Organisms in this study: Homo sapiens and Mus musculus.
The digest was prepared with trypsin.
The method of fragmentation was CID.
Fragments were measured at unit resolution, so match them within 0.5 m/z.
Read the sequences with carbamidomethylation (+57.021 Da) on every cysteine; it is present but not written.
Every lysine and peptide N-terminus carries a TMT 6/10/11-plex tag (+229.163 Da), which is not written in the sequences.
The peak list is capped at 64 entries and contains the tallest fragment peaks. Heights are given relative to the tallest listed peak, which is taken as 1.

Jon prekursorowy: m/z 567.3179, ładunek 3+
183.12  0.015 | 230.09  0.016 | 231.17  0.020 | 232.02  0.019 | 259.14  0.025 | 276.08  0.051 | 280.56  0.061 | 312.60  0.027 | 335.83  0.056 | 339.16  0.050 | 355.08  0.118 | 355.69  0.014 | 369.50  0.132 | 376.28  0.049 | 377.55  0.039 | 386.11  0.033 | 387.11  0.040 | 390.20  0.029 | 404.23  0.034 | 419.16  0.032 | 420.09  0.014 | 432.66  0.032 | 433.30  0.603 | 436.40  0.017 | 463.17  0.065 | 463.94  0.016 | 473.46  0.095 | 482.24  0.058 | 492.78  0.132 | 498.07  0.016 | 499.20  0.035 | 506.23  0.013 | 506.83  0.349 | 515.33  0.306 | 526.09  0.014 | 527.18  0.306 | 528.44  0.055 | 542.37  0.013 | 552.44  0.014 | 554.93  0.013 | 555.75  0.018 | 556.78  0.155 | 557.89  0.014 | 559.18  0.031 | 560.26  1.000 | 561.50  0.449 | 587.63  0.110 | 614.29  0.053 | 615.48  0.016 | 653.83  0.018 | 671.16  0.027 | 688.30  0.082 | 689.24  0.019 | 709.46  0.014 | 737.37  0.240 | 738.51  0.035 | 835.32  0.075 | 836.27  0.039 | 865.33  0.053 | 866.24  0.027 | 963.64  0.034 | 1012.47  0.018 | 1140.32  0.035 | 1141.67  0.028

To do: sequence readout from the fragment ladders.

In neutral form, the 3+ precursor at m/z 567.3179 has a mass of 1698.932 Da.

Starting from water plus a proton (19.018), the y series reads from the C-terminus:
y1 376.28: +357.26 = K(+229.16)
y2 463.17: +86.89 = S
y3 560.26: +97.09 = P
y4 688.30: +128.04 = Q
y5 835.32: +147.02 = F
Step from the last y ion to MH+: 864.62 = a gap that this step does not resolve

We read the b series from the N-terminus, starting from a proton (1.007):
b1 390.20: +389.19 = C(+57.02) with the terminal +229.16
b2 527.18: +136.98 = H
b4 737.37: +210.19 = a gap consistent with L/I + P
b5 865.33: +127.96 = Q
b6 1012.47: +147.14 = F

These singly charged ions give only part of the sequence: CH[210.19 Da]QFQPSK.

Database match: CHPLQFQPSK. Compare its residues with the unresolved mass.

- PL: calculated 210.137, observed 210.19
Total: 1698.928 Da calculated, 1698.932 Da from the precursor.

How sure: 0.99
Peak assignments: 280.56 [y3^2+], 312.60 [b3^2+], 369.50 [b4^2+], 376.28 [y1], 390.20 [b1], 433.30 [b5^2+], 463.17 [y2], 473.46 [y6-H2O^2+], 482.24 [y6^2+], 499.20 [a2], 506.83 [b6^2+], 527.18 [b2], 560.26 [y3], 587.63 [y8^2+], 688.30 [y4], 689.24 [y4 13C], 737.37 [b4], 738.51 [b4 13C], 835.32 [y5], 836.27 [y5 13C], 865.33 [b5], 866.24 [b5 13C], 1012.47 [b6]